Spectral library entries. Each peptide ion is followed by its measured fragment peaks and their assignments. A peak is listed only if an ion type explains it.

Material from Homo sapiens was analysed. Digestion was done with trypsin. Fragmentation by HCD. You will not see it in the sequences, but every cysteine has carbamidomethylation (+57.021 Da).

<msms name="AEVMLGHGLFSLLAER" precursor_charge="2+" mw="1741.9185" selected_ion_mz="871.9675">
<msms>
<Peak productMz="110.072" height="17" annotation="H immonium"/>
<Peak productMz="120.081" height="21" annotation="F immonium"/>
<Peak productMz="175.119" height="25" annotation="y1+"/>
<Peak productMz="199.181" height="13" annotation="LL-CO internal"/>
<Peak productMz="201.087" height="42" annotation="b2+"/>
<Peak productMz="227.176" height="15" annotation="LL internal"/>
<Peak productMz="300.156" height="76" annotation="b3+"/>
<Peak productMz="375.199" height="13" annotation="y3+"/>
<Peak productMz="431.196" height="25" annotation="b4+"/>
<Peak productMz="488.283" height="10" annotation="y4+"/>
<Peak productMz="571.820" height="36" annotation="y10++"/>
<Peak productMz="600.331" height="19" annotation="y11++"/>
<Peak productMz="656.872" height="16" annotation="y12++"/>
<Peak productMz="688.399" height="15" annotation="y6+"/>
<Peak productMz="710.366" height="16" annotation="a7+"/>
<Peak productMz="722.392" height="24" annotation="y13++"/>
<Peak productMz="738.361" height="18" annotation="b7+"/>
<Peak productMz="771.927" height="23" annotation="y14++"/>
<Peak productMz="795.378" height="9" annotation="b8+"/>
<Peak productMz="835.467" height="27" annotation="y7+"/>
<Peak productMz="862.962" height="19" annotation="precursor-H2O++"/>
<Peak productMz="948.552" height="19" annotation="y8+"/>
<Peak productMz="1005.573" height="92" annotation="y9+"/>
<Peak productMz="1142.636" height="40" annotation="y10+"/>
<Peak productMz="1199.654" height="100" annotation="y11+"/>
<Peak productMz="1312.739" height="32" annotation="y12+"/>
<Peak productMz="1443.783" height="14" annotation="y13+"/>
</msms>
</msms>
Confidence: 0.99

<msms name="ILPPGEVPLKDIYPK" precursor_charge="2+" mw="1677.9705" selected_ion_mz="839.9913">
<msms>
<Peak productMz="129.103" height="20" annotation="y1-H2O+"/>
<Peak productMz="130.087" height="4" annotation="y1-NH3+"/>
<Peak productMz="136.076" height="8" annotation="Y immonium"/>
<Peak productMz="147.113" height="9" annotation="y1+"/>
<Peak productMz="199.181" height="8" annotation="a2+"/>
<Peak productMz="201.124" height="6" annotation="EV-CO internal"/>
<Peak productMz="226.155" height="4" annotation="y2-H2O+"/>
<Peak productMz="227.176" height="9" annotation="b2+"/>
<Peak productMz="229.118" height="3" annotation="EV internal"/>
<Peak productMz="244.166" height="28" annotation="y2+"/>
<Peak productMz="407.230" height="4" annotation="y3+"/>
<Peak productMz="470.298" height="3" annotation="LKDI internal"/>
<Peak productMz="480.246" height="7" annotation="PPGEV internal"/>
<Peak productMz="520.314" height="4" annotation="y4+"/>
<Peak productMz="678.383" height="10" annotation="y12++"/>
<Peak productMz="726.909" height="100" annotation="y13++"/>
<Peak productMz="730.412" height="4" annotation="PLKDIY internal"/>
<Peak productMz="973.574" height="7" annotation="y8+"/>
<Peak productMz="1355.760" height="7" annotation="y12+"/>
<Peak productMz="1452.809" height="4" annotation="y13+"/>
</msms>
</msms>
Confidence: 0.99